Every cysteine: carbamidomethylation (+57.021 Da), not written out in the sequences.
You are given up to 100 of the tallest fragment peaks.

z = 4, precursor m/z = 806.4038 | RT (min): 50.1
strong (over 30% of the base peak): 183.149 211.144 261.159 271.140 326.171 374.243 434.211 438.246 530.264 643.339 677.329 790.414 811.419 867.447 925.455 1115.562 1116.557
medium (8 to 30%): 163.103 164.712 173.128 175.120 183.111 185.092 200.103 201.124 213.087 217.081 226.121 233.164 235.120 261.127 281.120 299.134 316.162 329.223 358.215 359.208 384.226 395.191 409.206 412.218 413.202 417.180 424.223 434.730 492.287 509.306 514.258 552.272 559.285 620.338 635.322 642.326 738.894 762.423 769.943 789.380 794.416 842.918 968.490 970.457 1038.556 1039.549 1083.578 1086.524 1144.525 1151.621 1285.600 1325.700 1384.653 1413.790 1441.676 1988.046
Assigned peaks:
m/z 438.25: y4
m/z 642.33: y6
m/z 867.45: y8
m/z 968.49: y9
m/z 1115.56: y10
m/z 1325.70: y12
m/z 201.12: b2
m/z 970.46: b8
m/z 1285.60: b11
m/z 1384.65: b12
m/z 183.11: b2-H2O
m/z 173.13: a2
m/z 1116.56: y10 isotope
Peptide call: LSEFNEIHLSDVTPIDSPIFTPQGFPHGK
Conf.: strong
PTMs: none
Formula: C148H220N36O45
Calculated monoisotopic mass: 3221.6033 Da
Error: -5.3 ppm
Matched intensity: 21%
Backbone bonds with an ion: 10 of 28
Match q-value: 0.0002
Protein match: Trafficking protein particle complex II-specific subunit 120 (TRS120, Q04183)
Location: 38-66
Species: Saccharomyces cerevisiae
Precursor neutral mass: 3221.586 Da

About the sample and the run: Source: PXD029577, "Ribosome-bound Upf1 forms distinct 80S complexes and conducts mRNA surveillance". The sample under study is from Saccharomyces cerevisiae. Conditions of this sample: method: Orbitrap Fusion Lumos, C-terminal FLAG tag dataset. Digestion was done with trypsin.